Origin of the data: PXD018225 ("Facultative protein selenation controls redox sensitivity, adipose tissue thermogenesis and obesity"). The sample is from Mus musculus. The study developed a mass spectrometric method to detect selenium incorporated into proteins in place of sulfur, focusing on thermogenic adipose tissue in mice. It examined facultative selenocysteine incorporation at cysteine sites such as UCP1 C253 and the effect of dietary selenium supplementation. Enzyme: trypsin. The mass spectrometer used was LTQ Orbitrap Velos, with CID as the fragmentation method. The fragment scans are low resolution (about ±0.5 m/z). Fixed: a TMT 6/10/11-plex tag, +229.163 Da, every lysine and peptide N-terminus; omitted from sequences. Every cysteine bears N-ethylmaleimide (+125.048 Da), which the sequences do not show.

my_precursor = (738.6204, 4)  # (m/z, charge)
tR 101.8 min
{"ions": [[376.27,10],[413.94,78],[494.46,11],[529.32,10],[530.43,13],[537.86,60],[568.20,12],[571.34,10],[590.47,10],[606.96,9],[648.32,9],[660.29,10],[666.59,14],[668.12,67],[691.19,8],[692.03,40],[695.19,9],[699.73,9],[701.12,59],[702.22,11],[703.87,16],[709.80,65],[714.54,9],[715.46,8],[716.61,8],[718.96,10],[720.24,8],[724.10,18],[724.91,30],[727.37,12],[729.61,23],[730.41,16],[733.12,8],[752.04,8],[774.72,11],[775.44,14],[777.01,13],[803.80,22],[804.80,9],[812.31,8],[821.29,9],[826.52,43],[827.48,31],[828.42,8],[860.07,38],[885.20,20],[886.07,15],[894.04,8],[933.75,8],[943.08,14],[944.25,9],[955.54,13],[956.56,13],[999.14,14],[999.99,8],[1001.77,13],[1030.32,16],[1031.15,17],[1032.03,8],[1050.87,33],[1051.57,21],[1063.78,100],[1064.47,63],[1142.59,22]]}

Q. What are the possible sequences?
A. HGGEDYVFSLLTGYCEPPTGVSLR
Estimated confidence: 99%

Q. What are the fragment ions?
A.
413.94  y8^2
494.46  b7^2
668.12  b10^2
729.61  y7
803.80  b13^2
826.52  y8
885.20  b14^2
955.54  y9
999.14  b15^2
1063.78  b16^2

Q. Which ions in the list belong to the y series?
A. y7, y8 and y9.

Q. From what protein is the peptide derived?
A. Cytochrome c1, heme protein, mitochondrial (Cyc1, Q9D0M3), residues 205 to 228.